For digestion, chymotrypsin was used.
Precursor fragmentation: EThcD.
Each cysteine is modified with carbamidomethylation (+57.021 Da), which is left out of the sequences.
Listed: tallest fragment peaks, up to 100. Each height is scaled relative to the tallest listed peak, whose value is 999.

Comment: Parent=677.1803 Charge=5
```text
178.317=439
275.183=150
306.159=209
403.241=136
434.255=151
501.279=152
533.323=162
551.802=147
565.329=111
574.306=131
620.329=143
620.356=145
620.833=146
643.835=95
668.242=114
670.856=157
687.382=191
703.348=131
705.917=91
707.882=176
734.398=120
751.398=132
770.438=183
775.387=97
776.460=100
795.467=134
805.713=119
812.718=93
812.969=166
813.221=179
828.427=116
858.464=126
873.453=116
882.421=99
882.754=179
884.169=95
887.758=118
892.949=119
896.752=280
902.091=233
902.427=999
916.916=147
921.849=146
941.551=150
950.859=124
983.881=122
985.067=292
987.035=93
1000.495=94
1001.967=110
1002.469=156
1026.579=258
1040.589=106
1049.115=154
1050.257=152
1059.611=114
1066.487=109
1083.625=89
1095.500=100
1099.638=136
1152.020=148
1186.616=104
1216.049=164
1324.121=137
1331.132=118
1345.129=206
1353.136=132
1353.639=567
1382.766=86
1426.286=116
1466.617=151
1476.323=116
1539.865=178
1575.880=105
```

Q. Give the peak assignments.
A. z6 at 775.387 | z8 at 1000.495 | z11^2 at 643.835 | z12^2 at 707.882 | z13^2 at 751.398 | z15^2 at 858.464 | z17^2 at 987.035 | z25^3 at 921.849 | z26^3 at 950.859 | z27^3 at 983.881 | z28^3 at 1026.579 | c2 at 306.159 | c3 at 434.255 | c4 at 533.323 | c5 at 620.356 | c6 at 734.398 | c10^2 at 565.329 | c13^2 at 705.917 | c14 at 1539.865 | c14^2 at 770.438 | c17^2 at 941.551 | c18^2 at 985.067 | c19^2 at 1049.115 | c20^2 at 1099.638 | z10+H at 1186.616

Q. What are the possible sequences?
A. KCKVSNKGLPAPIEKTISKTKGQPREPQVY (99%)

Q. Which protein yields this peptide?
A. Immunoglobulin heavy constant gamma 2 (IGHG2, P01859), residues 199 to 228.

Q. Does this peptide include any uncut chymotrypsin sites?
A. There are none.

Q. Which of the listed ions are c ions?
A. c2, c3, c4, c5, c6, c10, c13, c14, c17, c18, c19 and c20.